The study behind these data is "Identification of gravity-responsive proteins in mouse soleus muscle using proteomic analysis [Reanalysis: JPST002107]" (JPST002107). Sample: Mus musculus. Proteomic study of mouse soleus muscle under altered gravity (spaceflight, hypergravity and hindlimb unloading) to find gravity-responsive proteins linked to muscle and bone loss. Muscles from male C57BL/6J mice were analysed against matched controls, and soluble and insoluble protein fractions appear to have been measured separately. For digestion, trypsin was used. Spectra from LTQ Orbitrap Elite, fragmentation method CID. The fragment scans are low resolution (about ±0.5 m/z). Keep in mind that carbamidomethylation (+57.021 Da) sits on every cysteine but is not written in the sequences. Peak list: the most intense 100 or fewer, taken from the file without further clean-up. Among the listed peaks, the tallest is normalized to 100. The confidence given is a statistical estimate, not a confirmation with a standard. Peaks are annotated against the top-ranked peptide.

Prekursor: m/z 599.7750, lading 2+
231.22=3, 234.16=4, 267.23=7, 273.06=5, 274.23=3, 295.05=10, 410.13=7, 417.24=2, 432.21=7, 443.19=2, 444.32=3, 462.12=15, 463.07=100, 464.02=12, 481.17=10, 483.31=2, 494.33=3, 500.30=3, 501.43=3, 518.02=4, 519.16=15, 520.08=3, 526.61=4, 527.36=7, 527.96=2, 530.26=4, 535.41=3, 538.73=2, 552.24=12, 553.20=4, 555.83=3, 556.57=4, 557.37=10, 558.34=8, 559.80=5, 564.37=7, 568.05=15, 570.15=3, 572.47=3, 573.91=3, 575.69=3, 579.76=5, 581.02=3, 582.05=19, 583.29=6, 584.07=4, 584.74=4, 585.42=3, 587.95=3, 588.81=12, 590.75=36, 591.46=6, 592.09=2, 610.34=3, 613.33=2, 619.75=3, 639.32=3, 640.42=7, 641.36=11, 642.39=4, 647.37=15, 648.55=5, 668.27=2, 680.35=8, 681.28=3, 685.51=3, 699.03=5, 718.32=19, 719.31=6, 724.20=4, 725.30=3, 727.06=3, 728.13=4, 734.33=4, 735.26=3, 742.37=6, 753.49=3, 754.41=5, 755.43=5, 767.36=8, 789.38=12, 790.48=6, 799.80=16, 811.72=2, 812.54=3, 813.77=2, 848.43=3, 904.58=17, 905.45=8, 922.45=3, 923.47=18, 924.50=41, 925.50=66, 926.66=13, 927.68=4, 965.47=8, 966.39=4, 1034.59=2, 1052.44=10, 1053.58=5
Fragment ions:
463.07: b4-H2O
590.75: prec-H2O++
718.32: y7
904.58: y9
647.37: y6
519.16: y5
789.38: y8
464.02: b4-H2O iso1
552.24: b5
295.05: b2
1052.44: b10
481.17: b4
965.47: b9
680.35: b6
767.36: b7
905.45: y9 iso1
432.21: y4
410.13: b3
790.48: y8 iso1
719.31: y7 iso1
648.55: y6 iso1
1053.58: b10 iso1
553.20: b5 iso1
966.39: b9 iso1
234.16: y2
681.28: b6 iso1
520.08: y5 iso1
First choice: M[+15.9949]FDAAKSPTSQ - secure
PTMs: oxidation on M1; Calculated mass: 1197.5336 Da; Bonds covered: 8 of 10; Source protein: Troponin I, slow skeletal muscle (Tnni1, Q9WUZ5); Position in protein: 177-187